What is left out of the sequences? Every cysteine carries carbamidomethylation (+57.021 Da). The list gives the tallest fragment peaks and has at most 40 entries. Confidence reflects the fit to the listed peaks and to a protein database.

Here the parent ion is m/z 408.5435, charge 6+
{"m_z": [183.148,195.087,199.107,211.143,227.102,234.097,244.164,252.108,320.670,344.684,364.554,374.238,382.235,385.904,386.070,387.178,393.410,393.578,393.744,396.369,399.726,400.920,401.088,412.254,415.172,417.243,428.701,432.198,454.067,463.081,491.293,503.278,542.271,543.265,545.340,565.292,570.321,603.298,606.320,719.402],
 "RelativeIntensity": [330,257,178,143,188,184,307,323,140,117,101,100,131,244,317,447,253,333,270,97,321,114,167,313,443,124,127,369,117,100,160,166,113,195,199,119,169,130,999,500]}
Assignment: HGGYKPTDK[+114.0429]HKTDLNHENLK 0.70; else HGGYKPTDKHK[+114.0429]TDLNHENLK 0.25
These differ only in where the modification sits.
Species: Mus musculus
Annotated peaks, assuming the first:
195.09,b2
234.10,b3-18
252.11,b3
320.67,y5^2+
374.24,y3
387.18,a4
415.17,b4
428.70,b8^2+
503.28,y4
542.27,y9^2+
543.27,b5
606.32,y10^2+

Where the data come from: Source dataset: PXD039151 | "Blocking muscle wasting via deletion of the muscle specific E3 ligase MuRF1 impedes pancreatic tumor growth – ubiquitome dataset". Organism: Mus musculus. Recorded for this sample: material: tibialis anterior muscle (pooled); extract: diGly (K-ε-GG) ubiquitin remnant peptide enrichment. Proteolysis was carried out with trypsin. The instrument in this experiment was Orbitrap Fusion Lumos; ions were fragmented by HCD.